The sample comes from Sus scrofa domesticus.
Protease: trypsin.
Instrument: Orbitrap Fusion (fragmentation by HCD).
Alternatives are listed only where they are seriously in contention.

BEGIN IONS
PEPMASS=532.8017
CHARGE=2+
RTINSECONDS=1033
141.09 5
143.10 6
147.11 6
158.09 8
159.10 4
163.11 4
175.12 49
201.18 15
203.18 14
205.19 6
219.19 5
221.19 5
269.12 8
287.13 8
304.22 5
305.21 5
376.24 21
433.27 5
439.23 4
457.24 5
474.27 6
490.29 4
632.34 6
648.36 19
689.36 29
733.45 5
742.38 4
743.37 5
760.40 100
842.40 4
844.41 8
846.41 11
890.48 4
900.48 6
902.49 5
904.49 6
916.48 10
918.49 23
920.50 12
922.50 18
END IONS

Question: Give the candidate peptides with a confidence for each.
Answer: [iTRAQ8plex]-AGGTGLER, probability 99%

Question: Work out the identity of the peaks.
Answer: 158.09 -> y1-NH3 | 175.12 -> y1 | 287.13 -> y2-NH3 | 376.24 -> b1 | 433.27 -> b2 | 457.24 -> y4-NH3 | 474.27 -> y4 | 490.29 -> b3 | 632.34 -> y6 | 648.36 -> b5 | 689.36 -> y7 | 890.48 -> b7